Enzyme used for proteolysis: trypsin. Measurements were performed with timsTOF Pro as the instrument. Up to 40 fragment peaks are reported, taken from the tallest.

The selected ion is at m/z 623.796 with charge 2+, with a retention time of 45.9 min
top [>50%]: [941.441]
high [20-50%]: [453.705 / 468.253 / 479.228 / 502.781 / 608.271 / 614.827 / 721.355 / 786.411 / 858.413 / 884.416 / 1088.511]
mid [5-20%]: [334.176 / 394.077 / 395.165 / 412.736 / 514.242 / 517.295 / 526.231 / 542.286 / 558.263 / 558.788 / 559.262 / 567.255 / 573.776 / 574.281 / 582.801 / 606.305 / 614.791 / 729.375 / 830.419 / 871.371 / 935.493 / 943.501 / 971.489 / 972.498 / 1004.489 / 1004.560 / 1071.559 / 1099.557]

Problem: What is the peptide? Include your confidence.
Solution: SAFGYLEC[Propionamide]SAK
ID confidence: almost certain

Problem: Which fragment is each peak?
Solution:
ion	m/z
y8	941.441
y7	884.416
y6	721.355
y5	608.271
y9	1088.511
y4	479.228
int(GYL)	334.176
prec-H2O 2+	614.791
b5	526.231

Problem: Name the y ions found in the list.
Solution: y4, y5, y6, y7, y8 and y9.

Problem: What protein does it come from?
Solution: Rho-related GTP-binding protein RhoC (RHOC, P08134), residues 152 to 162.